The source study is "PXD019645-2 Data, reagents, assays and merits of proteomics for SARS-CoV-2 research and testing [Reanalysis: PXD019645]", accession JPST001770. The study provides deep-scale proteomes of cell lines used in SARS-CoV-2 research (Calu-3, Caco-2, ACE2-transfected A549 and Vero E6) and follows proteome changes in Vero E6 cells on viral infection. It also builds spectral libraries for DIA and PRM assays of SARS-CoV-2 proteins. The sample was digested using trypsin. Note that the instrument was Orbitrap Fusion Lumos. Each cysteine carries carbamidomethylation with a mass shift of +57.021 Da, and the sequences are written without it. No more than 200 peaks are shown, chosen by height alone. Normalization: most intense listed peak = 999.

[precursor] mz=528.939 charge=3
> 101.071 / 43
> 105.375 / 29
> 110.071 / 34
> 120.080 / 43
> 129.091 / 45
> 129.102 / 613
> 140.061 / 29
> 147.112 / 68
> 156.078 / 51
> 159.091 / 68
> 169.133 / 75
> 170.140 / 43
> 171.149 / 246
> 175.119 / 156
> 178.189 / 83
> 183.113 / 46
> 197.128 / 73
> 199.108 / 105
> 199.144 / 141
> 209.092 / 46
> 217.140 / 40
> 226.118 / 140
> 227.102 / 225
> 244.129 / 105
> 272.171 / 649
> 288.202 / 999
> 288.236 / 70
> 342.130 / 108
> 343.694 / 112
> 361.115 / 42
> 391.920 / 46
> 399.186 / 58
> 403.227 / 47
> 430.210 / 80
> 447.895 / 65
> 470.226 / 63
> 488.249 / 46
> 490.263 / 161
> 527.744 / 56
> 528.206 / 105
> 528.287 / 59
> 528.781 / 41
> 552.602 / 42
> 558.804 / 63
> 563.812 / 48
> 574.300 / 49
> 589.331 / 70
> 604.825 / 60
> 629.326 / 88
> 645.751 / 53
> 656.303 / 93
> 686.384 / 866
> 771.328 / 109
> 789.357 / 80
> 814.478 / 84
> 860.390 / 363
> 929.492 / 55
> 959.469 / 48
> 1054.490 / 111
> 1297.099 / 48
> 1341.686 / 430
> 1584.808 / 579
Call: KDPEWDKPVSDIR 0.99
PTMs: none; Elemental formula: C70H109N19O23; Theoretical neutral mass: 1583.7944 Da; Matched intensity: 56%; Backbone bonds with an ion: 10 of 12; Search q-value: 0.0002; Precursor neutral mass: 1583.795 Da
Ion assignments:
* 159.091 = imm(W)
* 169.133 = int(PV-CO)
* 175.119 = y(1)
* 197.128 = int(PV)
* 226.118 = b(2)-H2O
* 227.102 = b(2)-NH3
* 244.129 = b(2)
* 288.202 = y(2)
* 342.130 = int(DPE)
* 343.694 = y(6) 2+
* 399.186 = int(PVSD)
* 403.227 = y(3)
* 447.895 = y(11) 3+
* 470.226 = b(4)
* 490.263 = y(4)
* 528.206 = int(DPEW)
* 589.331 = y(5)
* 656.303 = b(5)
* 686.384 = y(6)
* 771.328 = b(6)
* 814.478 = y(7)
* 929.492 = y(8)
* 1341.686 = y(11)
* 1584.808 = precursor
Probably co-isolated: VVACELDPR/2 at m/z 529.77, with b(2) 199.144, y(2) 272.171, b(4) 430.210, y(5) 629.326, y(6) 789.357, y(7) 860.390